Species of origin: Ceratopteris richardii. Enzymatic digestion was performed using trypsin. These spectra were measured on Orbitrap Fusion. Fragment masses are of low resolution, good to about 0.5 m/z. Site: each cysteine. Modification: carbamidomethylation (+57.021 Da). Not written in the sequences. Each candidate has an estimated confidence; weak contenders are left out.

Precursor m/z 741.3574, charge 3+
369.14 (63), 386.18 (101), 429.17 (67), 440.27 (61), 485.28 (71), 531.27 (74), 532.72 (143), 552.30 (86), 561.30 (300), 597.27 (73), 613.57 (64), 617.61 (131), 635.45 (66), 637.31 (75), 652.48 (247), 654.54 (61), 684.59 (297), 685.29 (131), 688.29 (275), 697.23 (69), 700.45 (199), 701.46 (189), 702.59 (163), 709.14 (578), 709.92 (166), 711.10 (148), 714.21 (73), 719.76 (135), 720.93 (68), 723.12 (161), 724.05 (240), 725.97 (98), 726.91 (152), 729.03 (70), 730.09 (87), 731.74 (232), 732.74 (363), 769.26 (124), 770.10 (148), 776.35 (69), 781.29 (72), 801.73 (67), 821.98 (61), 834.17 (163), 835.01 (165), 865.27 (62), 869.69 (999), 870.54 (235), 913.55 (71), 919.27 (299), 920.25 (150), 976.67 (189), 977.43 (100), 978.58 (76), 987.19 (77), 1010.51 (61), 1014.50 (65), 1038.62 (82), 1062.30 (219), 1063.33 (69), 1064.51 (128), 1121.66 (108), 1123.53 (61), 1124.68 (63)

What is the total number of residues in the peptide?
Residues: 21.

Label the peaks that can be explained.
700.45: y6; 913.55: y8 +NV; 652.48: y12++; 688.29: y13++ +A; 834.17: y15++ +EY; 869.69: y16++ +A; 919.27: y17++ +V; 1062.30: y20++ +GND; 386.18: b4; 485.28: b5 +V; 685.29: b7 +AE; 532.72: b11++; 1038.62: b20++; 369.14: b4-NH3; 976.67: y18++ or b10

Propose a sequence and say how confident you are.
VGNDVAEYAGSFVNVPHTAM[+15.9949]K
Estimated confidence: 0.99

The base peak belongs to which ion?
Ion: y16++. m/z: 869.69. Corresponds to the last 16 residues (AEYAGSFVNVPHTAMK), charge 2+.

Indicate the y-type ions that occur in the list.
y6, y8, y12, y13, y15, y16, y17 and y20.

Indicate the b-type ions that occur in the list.
b4, b5, b7, b11 and b20.

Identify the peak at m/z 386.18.
m/z 386.18 is b4: the first 4 residues (VGND), charge 1+.